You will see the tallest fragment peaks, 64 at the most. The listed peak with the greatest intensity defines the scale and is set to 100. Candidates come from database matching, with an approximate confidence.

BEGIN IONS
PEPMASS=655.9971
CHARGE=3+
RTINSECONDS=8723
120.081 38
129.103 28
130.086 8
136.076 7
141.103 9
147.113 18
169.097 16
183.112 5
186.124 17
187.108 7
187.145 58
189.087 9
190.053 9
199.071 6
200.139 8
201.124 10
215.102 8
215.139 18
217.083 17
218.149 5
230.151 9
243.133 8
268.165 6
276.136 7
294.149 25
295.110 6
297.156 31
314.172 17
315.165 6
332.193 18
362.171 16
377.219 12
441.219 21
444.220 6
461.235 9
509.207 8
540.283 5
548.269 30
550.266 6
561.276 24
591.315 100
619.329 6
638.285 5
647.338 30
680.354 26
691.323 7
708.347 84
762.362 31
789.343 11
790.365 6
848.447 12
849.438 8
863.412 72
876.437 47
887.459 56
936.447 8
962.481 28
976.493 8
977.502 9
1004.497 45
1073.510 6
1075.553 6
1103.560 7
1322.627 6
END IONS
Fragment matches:
147.113 → y1
218.149 → y2
332.193 → y3
461.235 → y4
548.269 → y5
647.338 → y6
762.362 → y7
863.412 → y8
962.481 → y9
561.276 → b4
708.347 → b5
876.437 → b7
1004.497 → b8
1103.560 → b9
129.103 → y1-H2O
130.086 → y1-NH3
200.139 → y2-H2O
201.124 → y2-NH3
315.165 → y3-NH3
1073.510 → y10-NH3
691.323 → b5-NH3
680.354 → a5
848.447 → a7
141.103 → internal PA-CO
169.097 → internal PA
187.108 → internal VS
189.087 → internal TD-CO
199.071 → internal TD-H2O
215.102 → internal DV
217.083 → internal TD
276.136 → internal FQ
297.156 → internal PAQ
120.081 → immonium F
Top hit: ERFQFPAQVTDVSENAK
Posterior probability: 0.99
PTMs: none | Error: +5.2 ppm | Intensity explained: 59% | Protein match: Serine/threonine-protein kinase MRCK alpha (CDC42BPA, Q5VT25) | Species: Homo sapiens | Precursor neutral mass: 1964.969 Da | Order not fixed by the main ion series: E1-Q4, P6-A7

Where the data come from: The sample was obtained from Homo sapiens. Sample details: strain: HEK293T; material: cells; method: Q Exactive, data-dependent MS/MS. The protein sample was treated with trypsin for digestion. Frag. method: HCD.